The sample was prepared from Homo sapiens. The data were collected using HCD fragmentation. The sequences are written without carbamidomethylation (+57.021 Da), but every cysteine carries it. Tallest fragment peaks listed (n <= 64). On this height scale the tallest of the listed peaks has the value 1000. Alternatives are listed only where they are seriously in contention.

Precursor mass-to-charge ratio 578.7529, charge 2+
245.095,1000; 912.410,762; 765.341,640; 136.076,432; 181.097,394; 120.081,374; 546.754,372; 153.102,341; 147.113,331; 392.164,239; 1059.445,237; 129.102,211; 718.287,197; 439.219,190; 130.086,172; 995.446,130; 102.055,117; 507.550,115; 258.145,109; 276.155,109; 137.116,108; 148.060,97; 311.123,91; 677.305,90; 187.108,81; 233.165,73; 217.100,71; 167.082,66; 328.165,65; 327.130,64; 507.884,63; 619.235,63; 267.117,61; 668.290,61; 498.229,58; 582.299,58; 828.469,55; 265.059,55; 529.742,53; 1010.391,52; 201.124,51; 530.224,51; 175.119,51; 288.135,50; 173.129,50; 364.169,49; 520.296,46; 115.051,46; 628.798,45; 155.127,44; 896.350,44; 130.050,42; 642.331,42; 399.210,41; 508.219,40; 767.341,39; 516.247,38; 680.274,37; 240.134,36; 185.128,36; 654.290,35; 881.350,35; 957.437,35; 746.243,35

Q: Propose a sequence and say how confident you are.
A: PM[Oxidation]FPNDYEK [0.99]

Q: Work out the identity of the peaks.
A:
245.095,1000 b2; 912.410,762 y7; 765.341,640 y6; 136.076,432 imm(Y); 181.097,394 b2-CH4SO; 120.081,374 imm(F); 546.754,372 precursor-CH4SO 2+; 153.102,341 unknown; 147.113,331 y1; 392.164,239 b3; 1059.445,237 y8; 129.102,211 y1-H2O; 718.287,197 b6; 439.219,190 y3; 130.086,172 y1-NH3; 995.446,130 y8-CH4SO; 102.055,117 imm(E); 507.550,115 unknown; 258.145,109 y2-H2O; 276.155,109 y2; 137.116,108 unknown; 148.060,97 unknown; 311.123,91 unknown; 677.305,90 unknown; 187.108,81 unknown; 233.165,73 unknown; 217.100,71 a2; 167.082,66 unknown; 328.165,65 b3-CH4SO; 327.130,64 internal PND; 507.884,63 unknown; 619.235,63 internal PNDYE; 267.117,61 unknown; 668.290,61 y5; 498.229,58 y8-CH4SO 2+; 582.299,58 unknown; 828.469,55 unknown; 265.059,55 unknown; 529.742,53 unknown; 1010.391,52 b8; 201.124,51 unknown; 530.224,51 y8 2+; 175.119,51 unknown; 288.135,50 unknown; 173.129,50 unknown; 364.169,49 a3; 520.296,46 unknown; 115.051,46 unknown; 628.798,45 unknown; 155.127,44 unknown; 896.350,44 unknown; 130.050,42 unknown; 642.331,42 unknown; 399.210,41 unknown; 508.219,40 unknown; 767.341,39 unknown; 516.247,38 unknown; 680.274,37 unknown; 240.134,36 unknown; 185.128,36 unknown; 654.290,35 b6-CH4SO; 881.350,35 b7; 957.437,35 unknown; 746.243,35 unknown

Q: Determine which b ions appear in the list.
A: b2, b3, b6, b7 and b8.

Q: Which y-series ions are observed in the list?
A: y1, y2, y3, y5, y6, y7 and y8.

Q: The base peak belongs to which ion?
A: The m/z 245.095 peak is b2, meaning the first 2 residues (PM), charge 1+.

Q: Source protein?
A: Splicing factor 45 (RBM17, Q96I25), residues 102 to 110.